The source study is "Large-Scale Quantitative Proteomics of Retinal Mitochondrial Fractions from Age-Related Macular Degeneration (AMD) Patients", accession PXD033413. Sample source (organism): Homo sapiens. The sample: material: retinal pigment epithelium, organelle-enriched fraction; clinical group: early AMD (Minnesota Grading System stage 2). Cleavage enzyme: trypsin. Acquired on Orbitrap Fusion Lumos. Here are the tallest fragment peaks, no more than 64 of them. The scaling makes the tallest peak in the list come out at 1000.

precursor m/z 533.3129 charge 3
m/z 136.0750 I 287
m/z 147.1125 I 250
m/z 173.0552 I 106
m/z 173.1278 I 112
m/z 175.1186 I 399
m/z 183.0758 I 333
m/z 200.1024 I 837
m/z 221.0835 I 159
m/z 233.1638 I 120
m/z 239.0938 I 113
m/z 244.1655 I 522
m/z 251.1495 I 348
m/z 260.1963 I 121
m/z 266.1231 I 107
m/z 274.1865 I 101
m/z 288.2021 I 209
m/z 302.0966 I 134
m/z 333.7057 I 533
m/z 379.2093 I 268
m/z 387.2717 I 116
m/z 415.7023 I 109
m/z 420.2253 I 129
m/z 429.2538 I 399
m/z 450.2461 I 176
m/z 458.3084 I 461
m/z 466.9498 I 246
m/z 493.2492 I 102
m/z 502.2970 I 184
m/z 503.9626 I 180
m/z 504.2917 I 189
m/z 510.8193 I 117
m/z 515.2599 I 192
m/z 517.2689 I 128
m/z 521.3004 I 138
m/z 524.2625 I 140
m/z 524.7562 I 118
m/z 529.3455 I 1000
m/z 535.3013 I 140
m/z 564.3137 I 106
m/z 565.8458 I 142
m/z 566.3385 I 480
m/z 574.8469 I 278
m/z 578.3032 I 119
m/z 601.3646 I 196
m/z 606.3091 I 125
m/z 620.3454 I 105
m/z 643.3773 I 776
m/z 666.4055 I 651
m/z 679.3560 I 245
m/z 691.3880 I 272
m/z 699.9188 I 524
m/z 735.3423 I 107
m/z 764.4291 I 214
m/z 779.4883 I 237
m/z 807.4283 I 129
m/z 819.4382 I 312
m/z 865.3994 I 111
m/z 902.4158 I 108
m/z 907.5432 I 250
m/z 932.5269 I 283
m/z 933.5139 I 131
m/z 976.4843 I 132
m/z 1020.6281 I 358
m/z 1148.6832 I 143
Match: AQLHQLQLHAAVLR (99%)
Chemical formula: C71H120N24O18
Calculated mass: 1596.9212 Da
Error: -2.7 ppm
Backbone bonds with an ion: 12 of 13
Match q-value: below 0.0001
Source protein: V-type proton ATPase 116 kDa subunit a 3 (TCIRG1, Q13488)
Residues: 120-133
Species: Homo sapiens
Neutral mass: 1596.917 Da
Residues whose order the peaks leave open: A1-Q2
Peak annotations: 175.1186 -> y1 | 183.0758 -> b2-NH3 | 200.1024 -> b2 | 251.1495 -> internal-LH | 266.1231 -> internal-HQ | 288.2021 -> y2 | 333.7057 -> y6++ | 379.2093 -> internal-QLH | 387.2717 -> y3 | 429.2538 -> y11+++ | 450.2461 -> b4 | 458.3084 -> y4 | 466.9498 -> y12+++ | 510.8193 -> y9++ | 529.3455 -> y5 | 535.3013 -> b9++ | 566.3385 -> y10-NH3++ | 574.8469 -> y10++ | 578.3032 -> b5 | 643.3773 -> y11++ | 666.4055 -> y6 | 691.3880 -> b6 | 699.9188 -> y12++ | 779.4883 -> y7 | 819.4382 -> b7 | 907.5432 -> y8 | 932.5269 -> b8 | 1020.6281 -> y9 | 1148.6832 -> y10